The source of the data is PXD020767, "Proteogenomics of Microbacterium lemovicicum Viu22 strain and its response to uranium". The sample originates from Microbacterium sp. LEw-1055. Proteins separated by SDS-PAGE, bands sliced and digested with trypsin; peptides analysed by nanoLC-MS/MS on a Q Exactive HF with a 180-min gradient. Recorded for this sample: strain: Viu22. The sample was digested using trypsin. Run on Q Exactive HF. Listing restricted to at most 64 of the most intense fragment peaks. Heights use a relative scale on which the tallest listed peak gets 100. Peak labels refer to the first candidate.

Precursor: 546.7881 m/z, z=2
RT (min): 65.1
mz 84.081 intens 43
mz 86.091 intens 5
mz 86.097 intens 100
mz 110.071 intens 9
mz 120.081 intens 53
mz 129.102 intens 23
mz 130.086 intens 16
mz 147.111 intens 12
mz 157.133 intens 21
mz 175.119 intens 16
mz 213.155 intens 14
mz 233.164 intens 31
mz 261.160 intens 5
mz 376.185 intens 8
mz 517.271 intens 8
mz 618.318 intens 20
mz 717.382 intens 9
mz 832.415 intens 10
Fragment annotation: y1 +R = 175.119, y5 = 517.271, y6 +T = 618.318, y7 +V = 717.382, y8 +D = 832.415, b2 +LF = 261.160, b3 +D = 376.185, a2 = 233.164, immonium L/I = 86.097, immonium F = 120.081
Rank 1: LFDVTGGEVR
Probability correct: 99%
PTMs: none
Molecular formula: C48H77N13O16
Calculated monoisotopic mass: 1091.5611 Da
Precursor mass error: +0.5 ppm
Intensity explained: 65%
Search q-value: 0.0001
Order not shown by the fragments: L1-F2, G6-V9